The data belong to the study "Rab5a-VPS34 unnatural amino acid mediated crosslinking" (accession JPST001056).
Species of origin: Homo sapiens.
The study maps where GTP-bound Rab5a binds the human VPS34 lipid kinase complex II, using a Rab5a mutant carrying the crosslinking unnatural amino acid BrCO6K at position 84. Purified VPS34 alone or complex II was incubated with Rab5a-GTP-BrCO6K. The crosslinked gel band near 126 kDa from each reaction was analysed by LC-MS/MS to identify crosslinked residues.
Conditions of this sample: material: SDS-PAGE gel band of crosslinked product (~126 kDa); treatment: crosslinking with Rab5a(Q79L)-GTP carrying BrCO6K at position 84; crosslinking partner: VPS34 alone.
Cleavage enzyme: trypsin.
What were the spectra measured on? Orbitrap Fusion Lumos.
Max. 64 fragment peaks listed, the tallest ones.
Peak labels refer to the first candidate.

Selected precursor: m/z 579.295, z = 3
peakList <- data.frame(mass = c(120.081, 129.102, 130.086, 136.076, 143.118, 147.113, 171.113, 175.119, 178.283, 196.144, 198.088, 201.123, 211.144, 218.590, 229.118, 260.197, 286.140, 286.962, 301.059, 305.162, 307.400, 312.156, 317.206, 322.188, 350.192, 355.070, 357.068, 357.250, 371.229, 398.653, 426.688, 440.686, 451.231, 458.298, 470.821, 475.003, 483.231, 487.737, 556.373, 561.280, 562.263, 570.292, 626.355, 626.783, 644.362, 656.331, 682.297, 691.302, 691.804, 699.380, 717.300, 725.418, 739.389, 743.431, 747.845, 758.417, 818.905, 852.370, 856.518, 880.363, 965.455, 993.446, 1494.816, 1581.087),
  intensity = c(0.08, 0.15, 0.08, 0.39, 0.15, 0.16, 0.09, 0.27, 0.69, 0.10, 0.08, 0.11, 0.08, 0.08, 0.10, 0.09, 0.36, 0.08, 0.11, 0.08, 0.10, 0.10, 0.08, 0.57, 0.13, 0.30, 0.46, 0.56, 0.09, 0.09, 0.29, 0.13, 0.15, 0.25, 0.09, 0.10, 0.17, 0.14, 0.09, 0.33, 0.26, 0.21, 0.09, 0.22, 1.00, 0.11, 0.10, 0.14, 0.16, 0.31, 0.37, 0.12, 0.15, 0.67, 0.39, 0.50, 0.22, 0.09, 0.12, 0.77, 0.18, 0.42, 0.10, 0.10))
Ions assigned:
129.102	y1-H2O
130.086	y1-NH3
136.076	imm. Y
147.113	y1
260.197	y2
286.140	int VGE
357.250	y3
440.686	b7^2
458.298	y4
626.355	y6-H2O
644.362	y6
717.300	b6
725.418	y7-H2O
743.431	y7
818.905	y14^2
852.370	a7
856.518	y8
880.363	b7
965.455	a8
993.446	b8
Top hit: VC(cam)GRDEYLVGETPIK 0.99
Calculated monoisotopic mass: 1734.8611 Da
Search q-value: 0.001
Taxon: Homo sapiens
Residues the ladder does not order: C2-E6, G10-E11